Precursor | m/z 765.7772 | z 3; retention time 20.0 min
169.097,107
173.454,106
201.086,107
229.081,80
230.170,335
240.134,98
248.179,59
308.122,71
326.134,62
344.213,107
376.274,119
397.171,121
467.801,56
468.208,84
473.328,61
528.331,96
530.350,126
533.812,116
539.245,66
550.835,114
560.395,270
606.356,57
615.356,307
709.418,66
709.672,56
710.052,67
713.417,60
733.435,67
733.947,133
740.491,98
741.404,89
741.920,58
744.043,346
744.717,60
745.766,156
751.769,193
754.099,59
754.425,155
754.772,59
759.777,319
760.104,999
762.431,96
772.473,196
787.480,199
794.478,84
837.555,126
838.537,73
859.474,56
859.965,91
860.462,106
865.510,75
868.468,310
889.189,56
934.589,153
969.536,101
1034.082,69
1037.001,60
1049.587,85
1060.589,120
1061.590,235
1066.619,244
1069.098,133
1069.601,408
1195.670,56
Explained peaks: 201.09 = internal EA, 230.17 = tag ion, 344.21 = b1, 376.27 = y1, 528.33 = b3, 533.81 = b8(2+), 550.84 = y8(2+), 560.40 = y3, 606.36 = y9-H2O(2+), 615.36 = y9(2+), 759.78 = precursor-H2O(3+), 760.10 = precursor-NH3(3+), 762.43 = b12(2+), 772.47 = y5, 859.47 = b14-H2O(2+), 859.97 = b14-NH3(2+), 860.46 = b14-NH3(2+) iso1, 868.47 = b14(2+), 1049.59 = b8-NH3, 1066.62 = b8, 1195.67 = b9
Best hit: [TMT6plex]-NIAIGRPDEATRPDALK[TMT6plex] (0.90)
Molecular formula: C94[13C]8H173N27[15N]2O30
Calculated mass: 2294.3112 Da
Share of listed intensity explained: 47%
Cleavages seen: 7 of 16
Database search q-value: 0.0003
Precursor neutral mass: 2294.310 Da

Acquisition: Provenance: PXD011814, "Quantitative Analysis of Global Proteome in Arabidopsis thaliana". Species: Arabidopsis thaliana. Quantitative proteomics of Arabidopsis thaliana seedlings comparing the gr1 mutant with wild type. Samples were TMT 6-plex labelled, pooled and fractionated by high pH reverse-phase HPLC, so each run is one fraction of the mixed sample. Digestion: trypsin. Instrument: Q Exactive; fragmentation: HCD.